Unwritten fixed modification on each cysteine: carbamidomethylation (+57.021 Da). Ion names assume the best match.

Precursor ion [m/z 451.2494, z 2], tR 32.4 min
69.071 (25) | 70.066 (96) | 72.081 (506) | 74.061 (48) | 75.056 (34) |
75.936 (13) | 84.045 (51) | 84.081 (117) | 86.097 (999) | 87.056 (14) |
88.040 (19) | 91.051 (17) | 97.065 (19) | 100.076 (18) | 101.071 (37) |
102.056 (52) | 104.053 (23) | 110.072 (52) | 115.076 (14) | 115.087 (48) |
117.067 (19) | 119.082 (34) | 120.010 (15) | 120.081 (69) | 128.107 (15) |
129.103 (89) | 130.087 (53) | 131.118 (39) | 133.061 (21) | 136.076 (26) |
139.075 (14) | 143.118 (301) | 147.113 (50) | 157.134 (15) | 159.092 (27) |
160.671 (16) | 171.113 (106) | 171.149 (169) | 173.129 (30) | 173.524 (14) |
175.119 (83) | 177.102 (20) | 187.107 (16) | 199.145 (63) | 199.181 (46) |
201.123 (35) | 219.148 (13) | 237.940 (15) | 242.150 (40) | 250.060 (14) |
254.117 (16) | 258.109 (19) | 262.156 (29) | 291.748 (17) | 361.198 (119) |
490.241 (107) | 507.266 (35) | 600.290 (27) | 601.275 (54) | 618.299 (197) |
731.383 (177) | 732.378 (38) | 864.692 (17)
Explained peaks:
84.045 imm E-H2O
86.097 imm L/I
101.071 imm Q
102.056 imm E
143.118 a2
159.092 imm W
171.113 b2
175.119 y1
242.150 int(LQ)
258.109 int(QE)
361.198 y2
490.241 y3
600.290 y4-H2O
601.275 y4-NH3
618.299 y4
731.383 y5
First choice: GLLQEWR (0.99)
Modifications: none
Calculated mass: 900.4818 Da
Mass error: +2.8 ppm
Explained intensity: 53%
Backbone bonds with an ion: 5 of 6
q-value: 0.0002
Precursor neutral mass: 900.484 Da

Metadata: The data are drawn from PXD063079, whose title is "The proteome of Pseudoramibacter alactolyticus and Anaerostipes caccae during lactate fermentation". The study's record names Anaerostipes caccae and Pseudoramibacter alactolyticus. Proteomics of the chain-elongating bacteria Pseudoramibacter alactolyticus and Anaerostipes caccae grown on lactate with added acetate. For P. alactolyticus, the effect of leaving out acetate on the soluble proteome was also tested by comparing cultures grown on lactate with and without acetate. The protein sample was treated with trypsin for digestion. Measured on Q Exactive (HCD).